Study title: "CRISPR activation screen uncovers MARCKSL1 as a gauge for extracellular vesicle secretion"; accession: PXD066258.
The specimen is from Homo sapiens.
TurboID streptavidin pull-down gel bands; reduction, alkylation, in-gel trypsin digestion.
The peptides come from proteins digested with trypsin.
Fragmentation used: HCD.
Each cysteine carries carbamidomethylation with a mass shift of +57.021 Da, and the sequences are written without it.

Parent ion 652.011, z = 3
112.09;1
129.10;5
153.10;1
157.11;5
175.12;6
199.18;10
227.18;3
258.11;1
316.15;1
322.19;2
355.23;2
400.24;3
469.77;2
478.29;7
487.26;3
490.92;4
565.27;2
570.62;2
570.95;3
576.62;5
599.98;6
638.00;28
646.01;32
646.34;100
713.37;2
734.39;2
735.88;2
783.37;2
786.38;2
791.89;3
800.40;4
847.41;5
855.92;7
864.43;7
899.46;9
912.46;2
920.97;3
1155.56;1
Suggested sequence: LLQEEEQERRRPQSR, very high
Modified residues: none | Chemical formula: C79H136N30O28 | Protein: Insulin receptor substrate 4 (IRS4, O14654) | Residues: 1074-1088 | Organism: Homo sapiens | Measured neutral mass: 1953.011 Da
Peak annotations:
112.09: immonium R-NH3
157.11: y1-H2O
175.12: y1
199.18: a2
227.18: b2
258.11: internal QE
322.19: y5++
355.23: b3
400.24: y6++
469.77: y7-NH3++
478.29: y7++
487.26: y4
576.62: y13+++
646.01: parent-H2O+++
646.34: parent-NH3+++
734.39: b11++
735.88: y11++
791.89: y12-NH3++
800.40: y12++
855.92: y13-NH3++
864.43: y13++
912.46: y14-NH3++
920.97: y14++
1155.56: b9